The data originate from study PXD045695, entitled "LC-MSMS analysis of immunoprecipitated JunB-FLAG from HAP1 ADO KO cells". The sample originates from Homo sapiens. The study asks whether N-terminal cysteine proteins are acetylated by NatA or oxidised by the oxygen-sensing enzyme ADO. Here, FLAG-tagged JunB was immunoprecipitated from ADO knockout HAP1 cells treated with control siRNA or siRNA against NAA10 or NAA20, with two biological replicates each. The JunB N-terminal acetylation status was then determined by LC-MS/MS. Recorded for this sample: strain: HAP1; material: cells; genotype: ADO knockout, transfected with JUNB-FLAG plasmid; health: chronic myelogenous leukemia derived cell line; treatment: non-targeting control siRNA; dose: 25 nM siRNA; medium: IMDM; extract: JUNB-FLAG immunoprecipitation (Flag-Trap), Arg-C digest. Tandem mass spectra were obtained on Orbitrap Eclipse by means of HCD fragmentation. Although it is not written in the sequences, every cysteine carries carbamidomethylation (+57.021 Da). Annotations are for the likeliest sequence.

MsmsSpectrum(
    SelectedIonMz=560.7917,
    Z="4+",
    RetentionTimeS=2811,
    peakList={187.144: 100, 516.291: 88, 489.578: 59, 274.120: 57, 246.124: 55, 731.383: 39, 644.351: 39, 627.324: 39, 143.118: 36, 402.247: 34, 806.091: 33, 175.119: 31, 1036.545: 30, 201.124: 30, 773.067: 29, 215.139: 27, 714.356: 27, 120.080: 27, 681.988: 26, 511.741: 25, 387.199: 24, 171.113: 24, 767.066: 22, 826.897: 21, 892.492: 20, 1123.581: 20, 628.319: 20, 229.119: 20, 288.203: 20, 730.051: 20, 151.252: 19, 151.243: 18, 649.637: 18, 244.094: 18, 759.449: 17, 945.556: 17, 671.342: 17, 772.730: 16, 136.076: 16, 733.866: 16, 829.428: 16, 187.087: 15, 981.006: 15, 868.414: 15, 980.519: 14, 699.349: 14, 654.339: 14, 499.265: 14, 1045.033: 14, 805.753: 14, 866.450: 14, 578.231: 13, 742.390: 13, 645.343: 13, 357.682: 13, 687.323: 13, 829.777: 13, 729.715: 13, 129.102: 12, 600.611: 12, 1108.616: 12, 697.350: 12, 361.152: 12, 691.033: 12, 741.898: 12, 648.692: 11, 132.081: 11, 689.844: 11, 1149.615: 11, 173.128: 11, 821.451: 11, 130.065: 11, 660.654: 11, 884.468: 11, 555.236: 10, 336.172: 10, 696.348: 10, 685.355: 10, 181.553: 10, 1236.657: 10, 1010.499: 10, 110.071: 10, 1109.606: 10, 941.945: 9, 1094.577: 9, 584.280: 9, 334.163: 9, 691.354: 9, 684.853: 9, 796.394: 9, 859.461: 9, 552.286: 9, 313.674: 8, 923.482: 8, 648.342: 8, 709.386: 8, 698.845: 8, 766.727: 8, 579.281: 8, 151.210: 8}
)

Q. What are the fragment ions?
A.
516.291,y4
274.120,b2
246.124,a2
731.383,y6
644.351,y5
627.324,y5-NH3
402.247,y3
175.119,y1
714.356,y6-NH3
120.080,imm(F)
288.203,y2
136.076,imm(Y)
829.428,b7
499.265,y4-NH3
357.682,y6-NH3++
361.152,b3
689.844,b12-H2O++
884.468,y8-NH3
552.286,y14+++
698.845,b12++

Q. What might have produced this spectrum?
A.
#1 SWSPKDKFSYIGLSQNNLR: very strong, 99%

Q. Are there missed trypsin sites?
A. 2, after K5 and K7.

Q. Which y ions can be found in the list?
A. y1, y2, y3, y4, y5, y6 and y14.

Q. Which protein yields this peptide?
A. Ran-binding protein 9 (RANBP9, Q96S59), residues 168 to 186.

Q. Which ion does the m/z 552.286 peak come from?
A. m/z 552.286 is assigned as y14+++, that is, the last 14 residues (DKFSYIGLSQNNLR), charge 3+.